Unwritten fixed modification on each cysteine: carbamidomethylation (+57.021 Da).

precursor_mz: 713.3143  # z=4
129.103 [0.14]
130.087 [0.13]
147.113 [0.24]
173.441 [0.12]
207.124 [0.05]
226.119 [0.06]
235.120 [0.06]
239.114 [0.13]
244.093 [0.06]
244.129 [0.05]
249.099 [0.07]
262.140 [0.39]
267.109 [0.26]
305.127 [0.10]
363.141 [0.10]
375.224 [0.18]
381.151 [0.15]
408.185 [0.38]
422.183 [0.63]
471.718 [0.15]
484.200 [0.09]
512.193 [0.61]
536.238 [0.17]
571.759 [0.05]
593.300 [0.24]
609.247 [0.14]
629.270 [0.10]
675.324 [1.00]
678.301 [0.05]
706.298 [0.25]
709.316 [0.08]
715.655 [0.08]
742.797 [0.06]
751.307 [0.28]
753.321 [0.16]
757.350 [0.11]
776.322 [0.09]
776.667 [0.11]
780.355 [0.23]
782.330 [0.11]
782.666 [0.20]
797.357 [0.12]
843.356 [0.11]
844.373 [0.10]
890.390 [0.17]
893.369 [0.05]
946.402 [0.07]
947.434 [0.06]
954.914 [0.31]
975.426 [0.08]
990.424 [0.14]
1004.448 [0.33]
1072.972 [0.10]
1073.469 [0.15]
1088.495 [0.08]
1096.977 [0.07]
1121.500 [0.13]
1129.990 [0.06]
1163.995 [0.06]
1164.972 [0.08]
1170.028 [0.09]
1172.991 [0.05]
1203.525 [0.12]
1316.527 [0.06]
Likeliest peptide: HENMPPHVEADEDIRDEQDSMLDK
Certainty: 0.99
Calculated monoisotopic mass: 2849.2232 Da
Error: +1.7 ppm
Bond coverage: 16 of 23
Observed mass: 2849.228 Da
Identified fragments:
- y1+, 147.113
- y2+, 262.140
- y3+, 375.224
- y5+, 593.300
- y11++, 675.324
- y13++, 797.357
- y15++, 890.390
- y16++, 954.914
- y17++, 1004.448
- y18++, 1072.972
- y18+++, 715.655
- y19++, 1121.500
- y20++, 1170.028
- y20+++, 780.355
- b2+, 267.109
- b3+, 381.151
- b4+, 512.193
- b5+, 609.247
- b5++, 305.127
- b6+, 706.298
- b7+, 843.356
- b7++, 422.183
- b8++, 471.718
- b9++, 536.238
- b10++, 571.759
- b11++, 629.270
- b13++, 751.307
- b19+++, 753.321
- b20++, 1172.991
- b20+++, 782.330
- y1-H2O+, 129.103
- y1-NH3+, 130.087
- y2-H2O+, 244.129
- y16-NH3++, 946.402
- b2-H2O+, 249.099
- b3-H2O+, 363.141
- b13-NH3++, 742.797
- b20-H2O++, 1163.995
- a2+, 239.114
- a4+, 484.200
- a6+, 678.301
- internal-PH-CO, 207.124
- internal-PH, 235.120
- internal-EN, 244.093
- b20+++ iso1, 782.666
- y18++ iso1, 1073.469

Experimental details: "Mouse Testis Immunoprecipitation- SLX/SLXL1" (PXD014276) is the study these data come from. The sample material stems from Mus musculus. Conditions of this sample: material: testis lysate; treatment: SLX/SLXL1 antibody immunoprecipitation. Digestion: trypsin. Method used for fragmentation: HCD.